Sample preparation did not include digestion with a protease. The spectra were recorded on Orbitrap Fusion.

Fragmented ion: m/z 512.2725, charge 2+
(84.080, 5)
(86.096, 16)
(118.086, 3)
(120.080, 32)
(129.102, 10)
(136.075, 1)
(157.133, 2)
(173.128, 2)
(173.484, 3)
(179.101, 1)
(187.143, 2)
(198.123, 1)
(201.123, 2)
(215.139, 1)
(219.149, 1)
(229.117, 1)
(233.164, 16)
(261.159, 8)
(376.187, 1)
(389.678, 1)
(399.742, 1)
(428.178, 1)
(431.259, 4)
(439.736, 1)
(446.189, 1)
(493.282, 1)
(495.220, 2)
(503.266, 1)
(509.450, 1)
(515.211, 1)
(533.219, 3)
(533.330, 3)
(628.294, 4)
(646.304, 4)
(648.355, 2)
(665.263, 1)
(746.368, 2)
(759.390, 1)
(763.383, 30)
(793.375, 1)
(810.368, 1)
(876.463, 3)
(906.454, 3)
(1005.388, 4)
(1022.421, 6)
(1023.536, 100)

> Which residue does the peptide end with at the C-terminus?
V = valine.

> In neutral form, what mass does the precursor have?
The neutral mass is 1022.530 Da, from (m/z − 1.00728) × 2.

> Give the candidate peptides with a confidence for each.
FLDDSKSLV
Estimated probability: 99%

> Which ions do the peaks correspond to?
84.080 -> imm(K-NH3), 86.096 -> imm(L/I), 118.086 -> y1, 120.080 -> imm(F), 173.128 -> internal SL-CO, 201.123 -> internal SL, 215.139 -> y4-NH3++, 229.117 -> internal LD, 233.164 -> a2, 261.159 -> b2, 376.187 -> b3, 446.189 -> internal DDSK, 503.266 -> p-H2O++, 533.330 -> y5, 648.355 -> y6, 763.383 -> y7, 793.375 -> b7, 876.463 -> y8, 906.454 -> b8, 1023.536 -> p

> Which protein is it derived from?
Polycystin-1 (PKD1, P98161), residues 3401 to 3409.